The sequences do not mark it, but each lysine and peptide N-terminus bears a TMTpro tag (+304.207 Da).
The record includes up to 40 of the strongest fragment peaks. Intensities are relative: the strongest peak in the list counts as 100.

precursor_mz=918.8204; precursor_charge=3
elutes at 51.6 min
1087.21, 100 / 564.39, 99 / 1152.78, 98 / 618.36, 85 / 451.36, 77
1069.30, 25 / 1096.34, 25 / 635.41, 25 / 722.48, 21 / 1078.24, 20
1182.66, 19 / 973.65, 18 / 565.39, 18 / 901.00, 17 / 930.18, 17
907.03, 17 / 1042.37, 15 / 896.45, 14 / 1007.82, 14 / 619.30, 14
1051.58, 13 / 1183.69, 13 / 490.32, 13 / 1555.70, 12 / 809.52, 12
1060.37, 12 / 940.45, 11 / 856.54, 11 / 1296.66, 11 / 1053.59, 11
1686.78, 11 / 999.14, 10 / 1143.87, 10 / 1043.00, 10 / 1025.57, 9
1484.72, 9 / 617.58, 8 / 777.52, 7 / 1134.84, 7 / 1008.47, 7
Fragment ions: {"451.36": "y1 +K", "564.39": "y2 +L", "635.41": "y3 +A", "722.48": "y4 +S", "809.52": "y5 +S", "896.45": "y6 +S", "1025.57": "y7 +E", "1183.69": "y9 +SA", "1069.30": "y18^2", "490.32": "b2 +GQ", "618.36": "b3 +Q", "940.45": "b6 +PPQ", "1053.59": "b7 +L", "1182.66": "b8 +E", "1296.66": "b9 +N", "1484.72": "b11 +ST", "930.18": "b15^2", "973.65": "b16^2 +S", "1096.34": "b19^2 +SSA", "1152.78": "b20^2 +L", "777.52": "b12-H2O^2", "856.54": "b14-H2O^2", "1051.58": "b18-H2O^2", "1087.21": "b19-H2O^2", "1143.87": "b20-H2O^2", "565.39": "y2 13C", "619.30": "b3 13C"}
Proposed peptides:
  GQQPPQLENSTSSAESSSALK - 0.99
Mods: only the fixed ones
Elemental formula: C103[13C]14H194N28[15N]4O43
Calculated monoisotopic mass: 2753.4329 Da
Precursor mass error: +2.4 ppm
Intensity explained: 83%
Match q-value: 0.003
Order taken from the database: G1-Q2, P4-Q6, S10-T11, S13-A14

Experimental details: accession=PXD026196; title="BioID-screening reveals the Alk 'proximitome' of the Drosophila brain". Organism: Drosophila melanogaster. The study maps proteins in proximity to the receptor tyrosine kinase Alk in the Drosophila larval brain by in vivo proximity labelling with BirA*, TurboID and miniTurbo fused to endogenous Alk via CRISPR/Cas9 knock-in. Biotinylated proteins were enriched on streptavidin and quantified by multiplexed TMTpro LC-MS/MS against control brains. The sample: material: larval brain; extract: streptavidin pull-down of biotinylated proteins. The digesting enzyme was trypsin. Acquisition details: instrument Orbitrap Fusion Lumos, fragmentation CID. Fragment tolerance: 0.5 m/z.